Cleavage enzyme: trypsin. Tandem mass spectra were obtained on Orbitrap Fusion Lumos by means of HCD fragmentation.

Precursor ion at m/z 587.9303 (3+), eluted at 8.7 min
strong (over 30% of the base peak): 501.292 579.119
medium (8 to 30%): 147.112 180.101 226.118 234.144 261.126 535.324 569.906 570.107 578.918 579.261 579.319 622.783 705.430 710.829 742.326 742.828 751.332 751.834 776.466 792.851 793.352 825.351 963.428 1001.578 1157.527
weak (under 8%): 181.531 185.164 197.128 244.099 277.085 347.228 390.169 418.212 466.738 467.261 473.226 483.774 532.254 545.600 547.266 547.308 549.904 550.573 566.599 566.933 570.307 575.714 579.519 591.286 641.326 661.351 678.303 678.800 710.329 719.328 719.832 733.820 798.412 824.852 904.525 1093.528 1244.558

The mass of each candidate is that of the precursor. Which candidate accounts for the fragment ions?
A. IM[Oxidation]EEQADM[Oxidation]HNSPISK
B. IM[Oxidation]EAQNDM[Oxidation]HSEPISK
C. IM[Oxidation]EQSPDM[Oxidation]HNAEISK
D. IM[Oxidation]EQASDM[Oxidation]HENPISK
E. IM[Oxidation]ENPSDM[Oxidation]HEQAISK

C

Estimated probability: 99%
Ion assignments: 147.11 -> y_1 | 197.13 -> b_2-CH4SO | 234.14 -> y_2 | 261.13 -> b_2 | 347.23 -> y_3 | 390.17 -> b_3 | 473.23 -> y_8++ | 547.27 -> y_10-CH4SO++ | 547.31 -> y_5 | 566.60 -> prec-CH4SO+++ | 566.93 -> prec-CH4SO+++ isotope | 579.26 -> y_10++ | 622.78 -> y_11++ | 661.35 -> y_6 | 678.30 -> y_12-NH3++ | 678.80 -> y_12-NH3++ isotope | 719.33 -> y_13-CH4SO++ | 719.83 -> y_13-CH4SO++ isotope | 742.33 -> y_13-H2O++ | 742.83 -> y_13-H2O++ isotope | 751.33 -> y_13++ | 751.83 -> y_13++ isotope | 792.85 -> y_14-CH4SO++ | 793.35 -> y_14-CH4SO++ isotope | 798.41 -> y_7 | 824.85 -> y_14++ | 825.35 -> y_14++ isotope | 1093.53 -> y_10-CH4SO | 1157.53 -> y_10 | 1244.56 -> y_11
Likely also present: SSPQAAVPYKK/2 at m/z 588.32, with 535.32 -> y_4 | 641.33 -> b_7 | 705.43 -> y_6 | 776.47 -> y_7 | 904.53 -> y_8 | 1001.58 -> y_9